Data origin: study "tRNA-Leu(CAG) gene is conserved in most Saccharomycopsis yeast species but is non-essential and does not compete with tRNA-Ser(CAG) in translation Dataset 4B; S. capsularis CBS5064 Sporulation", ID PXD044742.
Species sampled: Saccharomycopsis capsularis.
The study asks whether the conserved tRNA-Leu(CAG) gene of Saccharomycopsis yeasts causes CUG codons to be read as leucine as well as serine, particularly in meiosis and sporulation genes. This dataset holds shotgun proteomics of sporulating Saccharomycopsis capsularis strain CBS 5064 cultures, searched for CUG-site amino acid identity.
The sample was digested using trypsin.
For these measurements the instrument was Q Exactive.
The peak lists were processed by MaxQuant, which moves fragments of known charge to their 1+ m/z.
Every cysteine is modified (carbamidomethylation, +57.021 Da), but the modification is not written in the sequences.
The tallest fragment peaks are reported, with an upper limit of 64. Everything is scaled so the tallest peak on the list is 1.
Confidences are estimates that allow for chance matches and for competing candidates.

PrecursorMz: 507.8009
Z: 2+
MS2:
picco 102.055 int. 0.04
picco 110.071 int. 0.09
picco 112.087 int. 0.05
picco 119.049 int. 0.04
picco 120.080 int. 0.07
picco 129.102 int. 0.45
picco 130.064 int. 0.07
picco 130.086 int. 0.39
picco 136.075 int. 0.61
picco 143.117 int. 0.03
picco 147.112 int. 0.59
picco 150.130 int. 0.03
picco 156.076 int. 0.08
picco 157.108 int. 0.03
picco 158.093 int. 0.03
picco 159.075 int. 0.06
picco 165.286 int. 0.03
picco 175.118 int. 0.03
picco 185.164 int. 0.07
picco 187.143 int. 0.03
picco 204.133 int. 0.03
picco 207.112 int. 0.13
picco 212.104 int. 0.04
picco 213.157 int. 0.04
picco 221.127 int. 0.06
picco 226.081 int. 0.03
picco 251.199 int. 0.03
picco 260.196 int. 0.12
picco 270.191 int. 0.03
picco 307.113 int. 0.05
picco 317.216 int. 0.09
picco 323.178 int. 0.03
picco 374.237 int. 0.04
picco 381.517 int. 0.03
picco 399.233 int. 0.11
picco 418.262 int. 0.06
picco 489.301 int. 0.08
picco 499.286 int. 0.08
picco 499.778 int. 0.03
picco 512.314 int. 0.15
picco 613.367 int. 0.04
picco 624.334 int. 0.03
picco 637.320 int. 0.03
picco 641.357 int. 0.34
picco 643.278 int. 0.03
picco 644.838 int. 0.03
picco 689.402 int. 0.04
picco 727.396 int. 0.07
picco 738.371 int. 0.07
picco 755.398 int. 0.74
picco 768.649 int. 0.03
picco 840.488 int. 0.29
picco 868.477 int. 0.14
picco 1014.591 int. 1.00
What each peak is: 147.11 = y1 +K | 260.20 = y2 +L | 374.24 = y3 +N | 270.19 = b2 +RL | 399.23 = b3 +E | 512.31 = b4 +L | 641.36 = b5 +E | 755.40 = b6 +N | 868.48 = b7 +L | 129.10 = y1-H2O | 130.09 = y1-NH3 | 727.40 = y6-H2O | 840.49 = y7-H2O | 624.33 = b5-NH3 | 738.37 = b6-NH3 | 613.37 = a5 | 499.29 = parent-NH3 2+ | 1014.59 = parent | 102.06 = Imm-E | 112.09 = Imm-R-NH3
Sequences that fit:
* RLELENLK 0.99
Molecular formula: C44H79N13O14
Calculated mass: 1013.5869 Da
Bond coverage: 6 of 7
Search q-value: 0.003
Protein match: Arf family GTPase (DASC09_026330, A0AAV5QMB9)
Location: 142-149
Precursor neutral mass: 1013.587 Da